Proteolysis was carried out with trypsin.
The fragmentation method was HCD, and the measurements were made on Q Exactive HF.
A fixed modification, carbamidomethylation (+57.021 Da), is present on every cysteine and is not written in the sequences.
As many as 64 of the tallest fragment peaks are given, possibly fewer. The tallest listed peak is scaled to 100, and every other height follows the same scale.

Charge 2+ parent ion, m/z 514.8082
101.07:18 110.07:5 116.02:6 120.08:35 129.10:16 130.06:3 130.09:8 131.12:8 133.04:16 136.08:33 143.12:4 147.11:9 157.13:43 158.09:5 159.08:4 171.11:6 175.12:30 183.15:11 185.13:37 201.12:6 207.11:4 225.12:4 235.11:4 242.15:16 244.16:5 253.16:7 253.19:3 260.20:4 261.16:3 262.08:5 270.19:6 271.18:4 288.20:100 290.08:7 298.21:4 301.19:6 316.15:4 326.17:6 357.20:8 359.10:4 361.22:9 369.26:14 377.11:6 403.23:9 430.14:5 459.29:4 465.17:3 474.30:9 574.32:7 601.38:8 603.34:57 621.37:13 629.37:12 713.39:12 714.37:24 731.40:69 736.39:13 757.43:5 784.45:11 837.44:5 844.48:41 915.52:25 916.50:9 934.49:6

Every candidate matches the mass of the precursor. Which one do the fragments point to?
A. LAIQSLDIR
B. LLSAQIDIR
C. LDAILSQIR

Answer: A
Count the b and y ions that match: 9 for A, 4 for B and 3 for C.

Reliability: 99%
Fragment assignments:
ion	m/z
y1	175.12
y2	288.20
y3	403.23
y5	603.34
y6	731.40
y7	844.48
y8	915.52
b2	185.13
b3	298.21
y1-17	158.09
y2-17	271.18
y6-18	713.39
y6-17	714.37
y6-18^2	357.20
a2	157.13
SL internal	201.12
IQ internal	242.15
SLD internal	316.15
imm(Q)	101.07
Likely also present: IRVPYQPIDAQLK [z=3] - y1 147.11, y2 260.20, b2 270.19, b3 369.26, y4 459.29, y5 574.32, b5 629.37, b6 757.43, y7 784.45